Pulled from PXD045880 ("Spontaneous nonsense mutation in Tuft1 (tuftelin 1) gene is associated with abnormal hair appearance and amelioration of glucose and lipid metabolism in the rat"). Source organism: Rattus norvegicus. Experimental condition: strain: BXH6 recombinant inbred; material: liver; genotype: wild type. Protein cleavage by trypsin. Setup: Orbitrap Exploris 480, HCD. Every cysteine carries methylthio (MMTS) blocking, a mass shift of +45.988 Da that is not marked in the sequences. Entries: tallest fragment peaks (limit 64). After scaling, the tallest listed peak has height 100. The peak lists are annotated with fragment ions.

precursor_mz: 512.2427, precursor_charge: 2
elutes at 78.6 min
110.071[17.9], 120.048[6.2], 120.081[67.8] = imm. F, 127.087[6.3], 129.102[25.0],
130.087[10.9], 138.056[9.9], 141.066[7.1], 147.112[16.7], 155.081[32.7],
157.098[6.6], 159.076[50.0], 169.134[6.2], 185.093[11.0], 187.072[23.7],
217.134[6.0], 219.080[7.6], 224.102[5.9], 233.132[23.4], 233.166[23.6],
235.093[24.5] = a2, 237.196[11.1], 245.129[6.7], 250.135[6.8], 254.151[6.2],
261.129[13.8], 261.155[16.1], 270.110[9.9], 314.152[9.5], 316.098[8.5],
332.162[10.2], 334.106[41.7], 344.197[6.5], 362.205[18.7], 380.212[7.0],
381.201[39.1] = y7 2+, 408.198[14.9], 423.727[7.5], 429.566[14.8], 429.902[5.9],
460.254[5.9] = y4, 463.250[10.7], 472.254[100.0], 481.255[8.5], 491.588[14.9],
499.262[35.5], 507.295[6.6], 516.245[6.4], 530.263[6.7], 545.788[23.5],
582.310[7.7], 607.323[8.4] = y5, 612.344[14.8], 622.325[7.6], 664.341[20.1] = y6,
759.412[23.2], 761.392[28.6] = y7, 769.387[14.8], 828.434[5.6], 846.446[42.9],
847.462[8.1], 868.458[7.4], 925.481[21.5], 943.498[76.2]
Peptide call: CLPGFLGDR (0.98)
Mods: only the fixed ones
Theoretical neutral mass: 1022.4678 Da
Source protein: Prolow-density lipoprotein receptor-related protein 1 (Lrp1, G3V928)
Location: 4295-4303
Protein's organism: Rattus norvegicus
Stretches of unproven order: C1-L2, L6-R9
Likely also present: DAM[Oxidation]LFPSFIHSQK (3+, m/z 512.92): y1 147.112, b2 187.072, b3 334.106, y3 362.205, y4 499.262, y5 612.344, y6 759.412, y7 846.446, y8 943.498